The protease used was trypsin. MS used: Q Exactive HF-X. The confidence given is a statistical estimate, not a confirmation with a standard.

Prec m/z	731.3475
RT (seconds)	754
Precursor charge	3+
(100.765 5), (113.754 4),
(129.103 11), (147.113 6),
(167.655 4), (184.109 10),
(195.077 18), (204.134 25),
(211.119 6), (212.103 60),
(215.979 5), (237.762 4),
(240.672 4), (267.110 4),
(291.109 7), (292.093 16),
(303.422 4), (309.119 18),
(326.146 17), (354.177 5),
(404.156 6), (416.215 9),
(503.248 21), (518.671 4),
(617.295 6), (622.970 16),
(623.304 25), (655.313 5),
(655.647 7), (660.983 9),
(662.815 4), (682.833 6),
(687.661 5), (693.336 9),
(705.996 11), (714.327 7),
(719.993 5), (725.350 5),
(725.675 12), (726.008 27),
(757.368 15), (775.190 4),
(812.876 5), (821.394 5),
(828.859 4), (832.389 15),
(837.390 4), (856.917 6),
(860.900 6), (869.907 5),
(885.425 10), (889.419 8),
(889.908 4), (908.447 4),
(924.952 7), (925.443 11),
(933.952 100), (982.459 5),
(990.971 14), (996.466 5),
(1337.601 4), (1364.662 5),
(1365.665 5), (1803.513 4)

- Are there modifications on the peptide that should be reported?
  No, none to report.

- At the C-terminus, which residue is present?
  K, that is, lysine.

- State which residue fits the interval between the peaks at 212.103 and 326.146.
  Difference 114.043, in line with asparagine (N) (residue mass 114.043).

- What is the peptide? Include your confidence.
  NPNPGAQPERKEQQDSPDGK 99%

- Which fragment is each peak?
  129.103 → y1-18
147.113 → y1
184.109 → a2
195.077 → b2-17
204.134 → y2
212.103 → b2
309.119 → b3-17
326.146 → b3
354.177 → int PGAQ
416.215 → y4
503.248 → y5
622.970 → y17^3
623.304 → y17^3 iso1
660.983 → y18^3
693.336 → y19^3
725.350 → parent-18^3
725.675 → parent-17^3
726.008 → parent-17^3 iso1
757.368 → y13^2
812.876 → y14-17^2
821.394 → y14^2
856.917 → y15^2
885.425 → y16^2
924.952 → y17-18^2
925.443 → y17-17^2
933.952 → y17^2
982.459 → y18-17^2
990.971 → y18^2